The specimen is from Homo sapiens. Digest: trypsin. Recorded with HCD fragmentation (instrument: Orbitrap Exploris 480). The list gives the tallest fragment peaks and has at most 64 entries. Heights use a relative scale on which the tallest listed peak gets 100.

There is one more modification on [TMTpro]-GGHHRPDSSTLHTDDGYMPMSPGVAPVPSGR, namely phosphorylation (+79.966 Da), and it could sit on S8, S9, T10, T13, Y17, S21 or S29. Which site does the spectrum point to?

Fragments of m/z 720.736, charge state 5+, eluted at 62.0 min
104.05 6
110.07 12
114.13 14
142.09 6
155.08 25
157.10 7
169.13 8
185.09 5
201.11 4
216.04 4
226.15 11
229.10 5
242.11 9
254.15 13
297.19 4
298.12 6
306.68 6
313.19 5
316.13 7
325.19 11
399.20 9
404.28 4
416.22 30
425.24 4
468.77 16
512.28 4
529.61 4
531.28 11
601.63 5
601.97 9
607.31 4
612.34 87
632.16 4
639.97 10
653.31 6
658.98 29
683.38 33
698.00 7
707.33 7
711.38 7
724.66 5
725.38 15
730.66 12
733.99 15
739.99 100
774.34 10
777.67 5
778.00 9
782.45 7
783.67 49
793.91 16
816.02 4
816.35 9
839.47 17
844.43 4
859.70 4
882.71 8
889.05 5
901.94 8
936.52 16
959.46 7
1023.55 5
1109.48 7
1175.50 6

Assigned site Y17: [TMTpro]-GGHHRPDSSTLHTDDGY[Phospho]MPMSPGVAPVPSGR. b15^3 at 639.97, b16^3 at 658.98 and b14^2 at 901.94 can be matched with the modification on Y17, but not with it on T13. The site that agrees with b17^3 at 739.99, b18^3 at 783.67 and b17^2 at 1109.48 is Y17 and not S21. The signal assigned to b16^3 at 658.98, b11^2 at 725.38 and b12^2 at 793.91 is compatible with Y17 and not with T10.

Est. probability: 99%
What each peak is: 416.22 [y4]; 612.34 [y6]; 306.68 [y6^2]; 683.38 [y7]; 782.45 [y8]; 839.47 [y9]; 936.52 [y10]; 468.77 [y10^2]; 1023.55 [y11]; 512.28 [y11^2]; 425.24 [b5^2]; 531.28 [b7^2]; 725.38 [b11^2]; 793.91 [b12^2]; 529.61 [b12^3]; 844.43 [b13^2]; 901.94 [b14^2]; 601.63 [b14^3]; 959.46 [b15^2]; 639.97 [b15^3]; 658.98 [b16^3]; 1109.48 [b17^2]; 739.99 [b17^3]; 783.67 [b18^3]; 816.02 [b19^3]; 859.70 [b20^3]; 399.20 [y4-17]; 155.08 [int(PG)]; 157.10 [int(GV)]; 185.09 [int(SP)]; 201.11 [int(MP-28)]; 229.10 [int(MP)]; 242.11 [int(SPG)]; 254.15 [int(PGV)]; 298.12 [int(PMS-18)]; 316.13 [int(PMS)]; 325.19 [int(PGVA)]; 104.05 [imm(M)]; 110.07 [imm(H)]; 216.04 [imm(Y(ph))]; 601.97 [b14^3+i]; 816.35 [b19^3+i]